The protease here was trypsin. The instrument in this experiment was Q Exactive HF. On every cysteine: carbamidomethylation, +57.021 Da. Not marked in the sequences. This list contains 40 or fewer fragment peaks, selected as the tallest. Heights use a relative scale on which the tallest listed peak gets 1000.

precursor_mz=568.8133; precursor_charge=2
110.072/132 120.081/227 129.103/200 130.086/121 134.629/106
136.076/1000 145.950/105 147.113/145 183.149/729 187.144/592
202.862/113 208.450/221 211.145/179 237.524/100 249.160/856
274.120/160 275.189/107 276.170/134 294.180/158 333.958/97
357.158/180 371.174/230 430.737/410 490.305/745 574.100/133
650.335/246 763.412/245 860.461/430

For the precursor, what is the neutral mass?
1135.612 Da, the result of (m/z minus 1.00728) times 2.

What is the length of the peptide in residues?
Residue count: 9.

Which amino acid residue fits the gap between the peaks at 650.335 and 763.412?
The difference is 113.077, which corresponds to leucine or isoleucine (L/I), residue mass 113.084.

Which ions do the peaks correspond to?
m/z 147.113: y1
m/z 294.180: y2
m/z 490.305: y4
m/z 650.335: y5
m/z 763.412: y6
m/z 860.461: y7
m/z 430.737: y7++
m/z 129.103: y1-H2O
m/z 130.086: y1-NH3
m/z 276.170: y2-H2O
m/z 249.160: a2
m/z 183.149: IP-CO internal
m/z 211.145: IP internal
m/z 274.120: IC internal
m/z 357.158: CPV internal
m/z 371.174: PIC internal
m/z 120.081: imm F
m/z 136.076: imm Y

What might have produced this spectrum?
YIPICPVFK
Confidence: confident
Also possible: none found